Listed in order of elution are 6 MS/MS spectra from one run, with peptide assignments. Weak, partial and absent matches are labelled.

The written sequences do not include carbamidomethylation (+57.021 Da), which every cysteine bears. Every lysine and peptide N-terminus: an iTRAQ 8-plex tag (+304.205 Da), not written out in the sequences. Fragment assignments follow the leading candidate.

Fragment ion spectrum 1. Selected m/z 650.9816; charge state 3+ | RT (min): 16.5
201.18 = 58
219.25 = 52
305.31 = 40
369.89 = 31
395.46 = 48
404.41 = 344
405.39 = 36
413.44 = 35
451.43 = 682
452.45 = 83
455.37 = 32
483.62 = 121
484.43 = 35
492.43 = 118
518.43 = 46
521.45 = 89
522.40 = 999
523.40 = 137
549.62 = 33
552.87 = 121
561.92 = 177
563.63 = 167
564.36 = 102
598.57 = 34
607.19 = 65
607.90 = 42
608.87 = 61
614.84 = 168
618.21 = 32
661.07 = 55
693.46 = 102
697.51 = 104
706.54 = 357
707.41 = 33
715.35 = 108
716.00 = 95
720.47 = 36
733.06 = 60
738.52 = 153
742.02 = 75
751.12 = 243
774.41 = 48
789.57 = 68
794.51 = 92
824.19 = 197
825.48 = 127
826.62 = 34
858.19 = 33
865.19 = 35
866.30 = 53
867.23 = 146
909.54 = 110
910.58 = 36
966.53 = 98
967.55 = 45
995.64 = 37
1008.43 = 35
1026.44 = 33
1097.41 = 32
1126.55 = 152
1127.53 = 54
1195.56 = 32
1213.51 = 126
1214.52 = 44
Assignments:
| m/z | ion |
|---|---|
| 451.43 | y1 |
| 522.40 | y2 |
| 738.52 | y4 |
| 369.89 | y4²⁺ |
| 825.48 | y5 |
| 413.44 | y5²⁺ |
| 774.41 | y11²⁺ |
| 404.41 | b1 |
| 564.36 | b2 |
| 693.46 | b3 |
| 794.51 | b4 |
| 909.54 | b5 |
| 966.53 | b6 |
| 483.62 | b6²⁺ |
| 1126.55 | b7 |
| 563.63 | b7²⁺ |
| 1213.51 | b8 |
| 715.35 | b10²⁺ |
| 751.12 | b11²⁺ |
| 720.47 | y4-H2O |
| 1195.56 | b8-H2O |
| 706.54 | b10-H2O²⁺ |
| 742.02 | b11-H2O²⁺ |
| 405.39 | b1 M+1 |
| 452.45 | y1 M+1 |
| 523.40 | y2 M+1 |
| 826.62 | y5 M+1 |
| 910.58 | b5 M+1 |
| 1127.53 | b7 M+1 |
| 1214.52 | b8 M+1 |
ID: VCETDGCSSEAK (prob. 0.99)
Matched intensity: 67%
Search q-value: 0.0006

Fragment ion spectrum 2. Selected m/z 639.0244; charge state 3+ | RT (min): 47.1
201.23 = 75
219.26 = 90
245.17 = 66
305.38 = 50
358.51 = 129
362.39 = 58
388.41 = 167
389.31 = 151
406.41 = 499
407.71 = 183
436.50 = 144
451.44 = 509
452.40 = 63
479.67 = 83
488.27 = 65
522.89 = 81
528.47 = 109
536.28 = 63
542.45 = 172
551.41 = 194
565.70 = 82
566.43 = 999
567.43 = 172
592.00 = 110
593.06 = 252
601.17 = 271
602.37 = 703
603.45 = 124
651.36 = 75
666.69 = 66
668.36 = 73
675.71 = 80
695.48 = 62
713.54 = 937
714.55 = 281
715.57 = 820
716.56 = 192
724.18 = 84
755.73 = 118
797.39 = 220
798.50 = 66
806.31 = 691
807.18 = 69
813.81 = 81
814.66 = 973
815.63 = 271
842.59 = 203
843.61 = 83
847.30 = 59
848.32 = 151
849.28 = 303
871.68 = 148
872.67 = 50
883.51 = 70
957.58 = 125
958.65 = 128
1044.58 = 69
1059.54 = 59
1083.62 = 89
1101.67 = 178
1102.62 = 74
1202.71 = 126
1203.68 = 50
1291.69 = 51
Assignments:
| m/z | ion |
|---|---|
| 451.44 | y1 |
| 566.43 | y2 |
| 713.54 | y3 |
| 842.59 | y4 |
| 957.58 | y5 |
| 1044.58 | y6 |
| 522.89 | y6²⁺ |
| 1101.67 | y7 |
| 551.41 | y7²⁺ |
| 601.17 | y8²⁺ |
| 755.73 | y11²⁺ |
| 406.41 | b1 |
| 715.57 | b4 |
| 358.51 | b4²⁺ |
| 814.66 | b5 |
| 871.68 | b6 |
| 436.50 | b6²⁺ |
| 958.65 | b7 |
| 1202.71 | b9 |
| 675.71 | b10²⁺ |
| 695.48 | y3-H2O |
| 1083.62 | y7-H2O |
| 542.45 | y7-H2O²⁺ |
| 592.00 | y8-H2O²⁺ |
| 528.47 | b8-H2O²⁺ |
| 593.06 | b9-H2O²⁺ |
| 666.69 | b10-H2O²⁺ |
| 724.18 | b11-H2O²⁺ |
| 479.67 | y5²⁺ or b7²⁺ |
| 452.40 | y1 M+1 |
| 567.43 | y2 M+1 |
| 714.55 | y3 M+1 |
| 716.56 | b4 M+1 |
| 815.63 | b5 M+1 |
| 843.61 | y4 M+1 |
| 872.67 | b6 M+1 |
| 1102.62 | y7 M+1 |
| 1203.68 | b9 M+1 |
ID: TPVLVGSDEFDK (prob. 0.99)
Matched intensity: 70%
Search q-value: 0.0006
Source protein: Eukaryotic translation initiation factor 2-alpha kinase 3 (Eif2ak3, Q9Z1Z1)

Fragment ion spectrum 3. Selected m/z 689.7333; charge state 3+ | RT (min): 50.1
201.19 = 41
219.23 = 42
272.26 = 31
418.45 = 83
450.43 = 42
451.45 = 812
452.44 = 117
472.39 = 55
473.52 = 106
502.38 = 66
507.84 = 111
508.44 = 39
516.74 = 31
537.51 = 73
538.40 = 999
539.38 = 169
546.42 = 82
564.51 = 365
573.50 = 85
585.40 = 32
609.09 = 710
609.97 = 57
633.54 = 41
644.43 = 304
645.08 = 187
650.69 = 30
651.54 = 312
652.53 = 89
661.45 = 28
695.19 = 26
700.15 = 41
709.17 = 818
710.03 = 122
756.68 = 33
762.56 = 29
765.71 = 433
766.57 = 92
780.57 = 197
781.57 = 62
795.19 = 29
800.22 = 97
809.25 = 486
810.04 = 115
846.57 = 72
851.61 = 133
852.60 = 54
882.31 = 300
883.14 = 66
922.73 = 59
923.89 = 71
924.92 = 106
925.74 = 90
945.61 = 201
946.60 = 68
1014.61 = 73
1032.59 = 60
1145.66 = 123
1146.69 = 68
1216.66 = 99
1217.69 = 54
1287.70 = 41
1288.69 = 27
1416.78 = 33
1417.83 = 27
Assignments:
| m/z | ion |
|---|---|
| 451.45 | y1 |
| 538.40 | y2 |
| 651.54 | y3 |
| 780.57 | y4 |
| 418.45 | b1 |
| 546.42 | b2 |
| 1287.70 | b9 |
| 644.43 | b9²⁺ |
| 1416.78 | b10 |
| 709.17 | b10²⁺ |
| 765.71 | b11²⁺ |
| 809.25 | b12²⁺ |
| 633.54 | y3-H2O |
| 762.56 | y4-H2O |
| 502.38 | y6-H2O²⁺ |
| 700.15 | b10-H2O²⁺ |
| 756.68 | b11-H2O²⁺ |
| 800.22 | b12-H2O²⁺ |
| 452.44 | y1 M+1 |
| 539.38 | y2 M+1 |
| 652.53 | y3 M+1 |
| 781.57 | y4 M+1 |
| 1288.69 | b9 M+1 |
| 1417.83 | b10 M+1 |
ID: LQVDQSALQELSK (prob. 0.90)
Matched intensity: 57%
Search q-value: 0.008

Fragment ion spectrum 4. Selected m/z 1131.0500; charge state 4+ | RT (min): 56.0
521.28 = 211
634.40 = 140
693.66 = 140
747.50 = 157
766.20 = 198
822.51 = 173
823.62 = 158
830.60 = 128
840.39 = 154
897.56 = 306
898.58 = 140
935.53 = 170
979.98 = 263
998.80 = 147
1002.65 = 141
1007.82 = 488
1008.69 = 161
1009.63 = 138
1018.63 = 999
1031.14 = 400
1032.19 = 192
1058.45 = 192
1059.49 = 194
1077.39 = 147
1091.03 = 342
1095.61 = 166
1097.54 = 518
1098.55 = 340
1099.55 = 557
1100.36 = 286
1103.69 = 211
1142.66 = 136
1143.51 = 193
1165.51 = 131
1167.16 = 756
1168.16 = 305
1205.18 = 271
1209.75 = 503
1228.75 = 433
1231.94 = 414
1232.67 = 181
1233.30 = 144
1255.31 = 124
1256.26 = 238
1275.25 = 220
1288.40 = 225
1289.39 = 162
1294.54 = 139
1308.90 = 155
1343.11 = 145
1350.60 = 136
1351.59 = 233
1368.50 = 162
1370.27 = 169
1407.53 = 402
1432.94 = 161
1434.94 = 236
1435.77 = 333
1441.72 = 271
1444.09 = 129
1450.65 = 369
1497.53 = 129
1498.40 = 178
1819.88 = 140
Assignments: none
ID: no confident match

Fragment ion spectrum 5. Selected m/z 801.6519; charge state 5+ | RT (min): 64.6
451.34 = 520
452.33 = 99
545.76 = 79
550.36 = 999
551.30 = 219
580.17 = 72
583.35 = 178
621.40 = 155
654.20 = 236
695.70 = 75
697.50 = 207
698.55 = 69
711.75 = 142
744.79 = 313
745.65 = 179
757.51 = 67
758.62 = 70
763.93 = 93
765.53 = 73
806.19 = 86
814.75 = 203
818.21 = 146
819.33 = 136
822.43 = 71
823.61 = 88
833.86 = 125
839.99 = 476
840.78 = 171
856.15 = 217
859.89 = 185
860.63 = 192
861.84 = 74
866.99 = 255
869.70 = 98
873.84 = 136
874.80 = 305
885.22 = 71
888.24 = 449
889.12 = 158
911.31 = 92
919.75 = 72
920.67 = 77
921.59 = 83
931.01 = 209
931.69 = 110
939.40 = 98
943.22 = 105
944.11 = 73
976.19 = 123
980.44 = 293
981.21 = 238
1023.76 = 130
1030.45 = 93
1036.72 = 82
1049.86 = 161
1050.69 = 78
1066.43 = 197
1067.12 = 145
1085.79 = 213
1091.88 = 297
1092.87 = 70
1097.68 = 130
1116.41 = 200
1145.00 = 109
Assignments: none
ID: unidentified

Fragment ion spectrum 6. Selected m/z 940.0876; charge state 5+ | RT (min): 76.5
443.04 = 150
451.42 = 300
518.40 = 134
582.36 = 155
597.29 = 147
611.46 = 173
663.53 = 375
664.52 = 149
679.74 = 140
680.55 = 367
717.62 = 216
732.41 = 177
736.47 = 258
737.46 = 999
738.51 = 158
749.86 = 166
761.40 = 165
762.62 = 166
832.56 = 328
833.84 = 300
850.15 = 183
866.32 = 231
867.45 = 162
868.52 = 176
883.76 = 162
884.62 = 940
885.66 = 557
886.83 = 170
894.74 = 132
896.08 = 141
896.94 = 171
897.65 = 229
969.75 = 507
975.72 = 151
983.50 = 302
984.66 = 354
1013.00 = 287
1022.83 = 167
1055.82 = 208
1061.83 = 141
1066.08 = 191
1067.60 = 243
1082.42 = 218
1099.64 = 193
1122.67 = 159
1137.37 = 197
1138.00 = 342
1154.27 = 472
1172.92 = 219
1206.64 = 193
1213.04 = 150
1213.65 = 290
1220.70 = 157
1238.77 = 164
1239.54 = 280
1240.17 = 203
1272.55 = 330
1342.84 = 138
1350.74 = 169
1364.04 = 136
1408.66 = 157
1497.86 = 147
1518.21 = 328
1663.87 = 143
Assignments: none
ID: no peptide assigned

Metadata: This one is from Rattus rattus. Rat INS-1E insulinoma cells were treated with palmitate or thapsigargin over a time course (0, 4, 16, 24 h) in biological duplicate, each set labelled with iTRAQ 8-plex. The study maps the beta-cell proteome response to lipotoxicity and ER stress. Sample conditions: material: INS-1E insulinoma cells; strain: INS-1E. The enzyme used for digestion was trypsin. Tandem mass spectra were obtained on LTQ Orbitrap Velos by means of CID fragmentation. Fragments were measured at unit resolution, so match them within 0.5 m/z.